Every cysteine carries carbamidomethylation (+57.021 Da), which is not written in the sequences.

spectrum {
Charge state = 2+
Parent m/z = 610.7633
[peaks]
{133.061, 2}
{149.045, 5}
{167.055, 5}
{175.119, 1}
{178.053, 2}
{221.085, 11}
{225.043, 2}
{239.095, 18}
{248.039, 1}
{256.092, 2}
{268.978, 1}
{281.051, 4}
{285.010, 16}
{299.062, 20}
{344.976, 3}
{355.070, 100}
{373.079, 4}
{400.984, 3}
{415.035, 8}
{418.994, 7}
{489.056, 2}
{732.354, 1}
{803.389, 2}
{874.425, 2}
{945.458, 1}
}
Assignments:
ion	m/z
y1 +R	175.119
y6	732.354
y7 +A	803.389
y8 +A	874.425
y9 +A	945.458
Call: DCAAAADELER, fairly confident, 90%
Formula: C47H77N15O21S
Precursor mass error: -1.5 ppm
Intensity explained: 4%
Backbone bonds with an ion: 5 of 10
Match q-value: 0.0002
Precursor neutral mass: 1219.512 Da

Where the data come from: Proteolytic enzyme: trypsin. Measured on Orbitrap Fusion. Charge deconvolution was applied to those fragments whose charge was readable.